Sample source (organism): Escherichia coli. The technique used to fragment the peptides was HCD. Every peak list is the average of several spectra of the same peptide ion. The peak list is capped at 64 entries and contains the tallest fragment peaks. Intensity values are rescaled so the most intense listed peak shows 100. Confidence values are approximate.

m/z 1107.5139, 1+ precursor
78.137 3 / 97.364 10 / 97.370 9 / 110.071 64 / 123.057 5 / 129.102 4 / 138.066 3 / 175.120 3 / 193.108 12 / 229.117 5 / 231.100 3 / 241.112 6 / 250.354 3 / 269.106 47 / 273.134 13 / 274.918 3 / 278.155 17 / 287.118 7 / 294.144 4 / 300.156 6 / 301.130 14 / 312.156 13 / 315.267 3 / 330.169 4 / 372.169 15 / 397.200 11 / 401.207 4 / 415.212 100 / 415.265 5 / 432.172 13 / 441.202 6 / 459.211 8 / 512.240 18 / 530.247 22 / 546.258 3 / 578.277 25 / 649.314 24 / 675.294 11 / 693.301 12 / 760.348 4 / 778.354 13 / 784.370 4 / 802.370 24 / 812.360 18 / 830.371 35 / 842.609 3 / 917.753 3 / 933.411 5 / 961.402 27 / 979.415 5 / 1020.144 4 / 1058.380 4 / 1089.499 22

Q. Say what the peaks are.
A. 278.16 y2; 415.21 y3; 578.28 y4; 649.31 y5; 778.35 y6; 231.10 b2; 330.17 b3; 459.21 b4; 530.25 b5; 693.30 b6; 830.37 b7; 961.40 b8; 129.10 y1-H2O; 397.20 y3-H2O; 760.35 y6-H2O; 441.20 b4-H2O; 512.24 b5-H2O; 675.29 b6-H2O; 812.36 b7-H2O; 802.37 a7; 933.41 a8; 1089.50 precursor-H2O; 229.12 int(VE); 241.11 int(HM-CO); 269.11 int(HM); 273.13 int(YH-CO); 300.16 int(VEA); 301.13 int(YH); 372.17 int(AYH); 401.21 int(TVEA); 432.17 int(YHM); 110.07 imm H

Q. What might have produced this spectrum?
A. ETVEAYHMK
How sure: confident

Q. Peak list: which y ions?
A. y2, y3, y4, y5 and y6.

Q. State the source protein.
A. UTP--glucose-1-phosphate uridylyltransferase (galU, P0AEP3), residues 252 to 260.

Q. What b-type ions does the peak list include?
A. b2, b3, b4, b5, b6, b7 and b8.

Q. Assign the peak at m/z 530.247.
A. m/z 530.247 represents b5, namely the first 5 residues (ETVEA), charge 1+.